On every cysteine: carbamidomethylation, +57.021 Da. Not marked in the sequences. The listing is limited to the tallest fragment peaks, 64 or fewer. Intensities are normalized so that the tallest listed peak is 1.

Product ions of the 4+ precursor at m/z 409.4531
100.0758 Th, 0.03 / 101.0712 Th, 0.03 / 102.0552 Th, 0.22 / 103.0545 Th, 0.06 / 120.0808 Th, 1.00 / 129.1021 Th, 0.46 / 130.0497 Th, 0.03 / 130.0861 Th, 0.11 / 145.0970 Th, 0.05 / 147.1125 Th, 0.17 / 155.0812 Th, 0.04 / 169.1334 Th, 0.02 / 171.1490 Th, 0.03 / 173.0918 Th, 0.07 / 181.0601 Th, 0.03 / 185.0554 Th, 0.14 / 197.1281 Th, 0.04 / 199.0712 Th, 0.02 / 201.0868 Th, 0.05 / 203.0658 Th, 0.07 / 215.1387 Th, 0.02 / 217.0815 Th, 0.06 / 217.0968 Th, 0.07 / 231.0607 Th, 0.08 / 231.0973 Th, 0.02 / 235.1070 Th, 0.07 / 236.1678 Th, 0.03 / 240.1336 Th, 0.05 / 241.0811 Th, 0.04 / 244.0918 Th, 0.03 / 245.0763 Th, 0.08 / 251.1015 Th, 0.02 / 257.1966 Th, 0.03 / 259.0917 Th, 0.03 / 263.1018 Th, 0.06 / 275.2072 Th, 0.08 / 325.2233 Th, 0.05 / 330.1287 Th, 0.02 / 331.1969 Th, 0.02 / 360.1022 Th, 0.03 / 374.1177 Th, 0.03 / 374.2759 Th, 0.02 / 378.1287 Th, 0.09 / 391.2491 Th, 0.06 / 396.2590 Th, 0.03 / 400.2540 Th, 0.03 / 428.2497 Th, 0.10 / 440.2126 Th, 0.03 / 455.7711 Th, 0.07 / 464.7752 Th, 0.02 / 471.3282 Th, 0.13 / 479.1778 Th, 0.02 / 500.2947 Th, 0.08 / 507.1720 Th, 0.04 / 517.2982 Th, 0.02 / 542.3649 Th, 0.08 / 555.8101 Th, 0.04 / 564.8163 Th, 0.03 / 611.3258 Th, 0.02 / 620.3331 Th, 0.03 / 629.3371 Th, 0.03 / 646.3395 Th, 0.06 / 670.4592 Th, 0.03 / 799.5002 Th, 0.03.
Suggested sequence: FDDEEAEEKAPVKK
How sure: high
Mods: none | Error: -0.1 ppm | Bond coverage: 12 of 13
Peaks accounted for: {"147.11": "y1", "275.21": "y2", "374.28": "y3", "471.33": "y4", "236.17": "y4^2+", "542.36": "y5", "670.46": "y6", "799.50": "y7", "400.25": "y7^2+", "464.78": "y8^2+", "500.29": "y9^2+", "564.82": "y10^2+", "629.34": "y11^2+", "263.10": "b2", "378.13": "b3", "507.17": "b4", "129.10": "y1-18", "130.09": "y1-17", "257.20": "y2-18", "391.25": "y7-18^2+", "455.77": "y8-18^2+", "555.81": "y10-18^2+", "620.33": "y11-18^2+", "235.11": "a2", "479.18": "a4", "169.13": "internal PV-28", "173.09": "internal EA-28", "197.13": "internal PV", "201.09": "internal EA", "203.07": "internal DD-28", "217.08": "internal DE-28", "231.06": "internal DD", "231.10": "internal EE-28", "241.08": "internal EE-18", "245.08": "internal DE", "259.09": "internal EE", "325.22": "internal PVK", "330.13": "internal EEA", "360.10": "internal DDE", "374.12": "internal DEE", "396.26": "internal KAPV", "102.06": "imm(E)", "120.08": "imm(F)"}

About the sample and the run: Species of origin: Homo sapiens. Conditions of this sample: method: strong cation exchange fractionation; extract: strong cation exchange peptide fraction; fraction: SCX fraction 2. The data were collected using HCD fragmentation.